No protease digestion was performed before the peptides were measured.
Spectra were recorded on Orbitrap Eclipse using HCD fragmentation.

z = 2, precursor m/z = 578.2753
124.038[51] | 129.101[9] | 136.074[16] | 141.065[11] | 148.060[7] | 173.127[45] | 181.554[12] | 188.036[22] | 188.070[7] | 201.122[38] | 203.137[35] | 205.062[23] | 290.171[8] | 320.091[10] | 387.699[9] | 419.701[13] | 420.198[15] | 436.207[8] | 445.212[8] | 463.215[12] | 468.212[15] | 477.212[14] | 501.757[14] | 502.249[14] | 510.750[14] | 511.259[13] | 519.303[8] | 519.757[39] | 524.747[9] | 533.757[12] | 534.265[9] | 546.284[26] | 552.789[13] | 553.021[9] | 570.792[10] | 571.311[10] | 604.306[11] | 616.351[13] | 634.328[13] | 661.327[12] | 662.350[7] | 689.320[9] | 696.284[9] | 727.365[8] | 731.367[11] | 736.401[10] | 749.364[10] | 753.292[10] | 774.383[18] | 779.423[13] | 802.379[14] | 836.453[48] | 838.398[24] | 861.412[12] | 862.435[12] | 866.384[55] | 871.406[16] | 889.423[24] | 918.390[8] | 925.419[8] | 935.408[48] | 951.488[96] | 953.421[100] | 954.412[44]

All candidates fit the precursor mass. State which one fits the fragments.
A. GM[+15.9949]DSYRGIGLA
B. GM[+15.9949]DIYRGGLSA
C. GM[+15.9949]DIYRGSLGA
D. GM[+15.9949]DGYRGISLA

GM[+15.9949]DGYRGISLA, labeled D. b and y ion matches: 8 for A, 7 for B, 5 for C and 12 for D.

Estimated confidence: 0.99
Fragment matches: 203.137: y(2), 290.171: y(3), 836.453: y(8), 951.488: y(9), 205.062: b(2), 320.091: b(3), 696.284: b(6), 753.292: b(7), 866.384: b(8), 953.421: b(9), 477.212: b(9)^2+, 533.757: b(10)^2+, 141.065: b(2)-64, 802.379: b(8)-64, 935.408: b(9)-18, 468.212: b(9)-18^2+, 524.747: b(10)-18^2+, 925.419: a(9), 173.127: int IS-28, 201.122: int IS, 136.074: imm(Y)